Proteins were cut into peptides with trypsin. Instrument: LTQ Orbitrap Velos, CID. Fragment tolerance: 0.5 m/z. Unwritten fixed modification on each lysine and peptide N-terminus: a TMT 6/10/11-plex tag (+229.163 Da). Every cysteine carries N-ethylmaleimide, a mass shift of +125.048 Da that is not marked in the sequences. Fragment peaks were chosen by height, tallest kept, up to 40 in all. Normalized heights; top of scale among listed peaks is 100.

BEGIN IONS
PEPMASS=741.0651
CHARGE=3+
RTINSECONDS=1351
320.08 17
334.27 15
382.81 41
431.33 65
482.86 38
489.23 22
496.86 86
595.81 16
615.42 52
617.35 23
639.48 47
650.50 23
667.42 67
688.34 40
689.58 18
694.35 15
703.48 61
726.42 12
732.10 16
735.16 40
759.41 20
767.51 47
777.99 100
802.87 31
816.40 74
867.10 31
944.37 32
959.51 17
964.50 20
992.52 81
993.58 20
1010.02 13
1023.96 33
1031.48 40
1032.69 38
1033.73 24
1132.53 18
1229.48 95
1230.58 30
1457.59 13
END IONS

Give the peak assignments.
489.23 = y4, 617.35 = y5 +Q, 688.34 = y6 +A, 759.41 = y7 +A, 816.40 = y8 +G, 944.37 = y9 +Q, 1031.48 = y10 +S, 1132.53 = y11 +T, 1229.48 = y12 +P, 615.42 = y12^2+, 1457.59 = y14 +PM, 777.99 = y15^2+ +P, 667.42 = b4, 334.27 = b4^2+, 382.81 = b5^2+ +P, 431.33 = b6^2+ +P, 992.52 = b7 +M, 496.86 = b7^2+, 595.81 = b9^2+ +PT, 639.48 = b10^2+ +S, 703.48 = b11^2+ +Q, 732.10 = b12^2+ +G, 767.51 = b13^2+ +A, 802.87 = b14^2+ +A, 867.10 = b15^2+ +Q, 959.51 = b17^2+ +GQ, 1023.96 = b18^2+ +E, 650.50 = b4-NH3, 694.35 = b11-H2O^2+, 964.50 = a7, 735.16 = parent-H2O^3+, 993.58 = b7 isotope, 1230.58 = y12 isotope

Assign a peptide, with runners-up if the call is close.
RAPLPPMPTSQGAAQGQER, probability 99%

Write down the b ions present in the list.
b4, b5, b6, b7, b9, b10, b11, b12, b13, b14, b15, b17 and b18.

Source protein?
Cordon-bleu protein-like 1 (Cobll1, Q3UMF0), residues 338 to 356.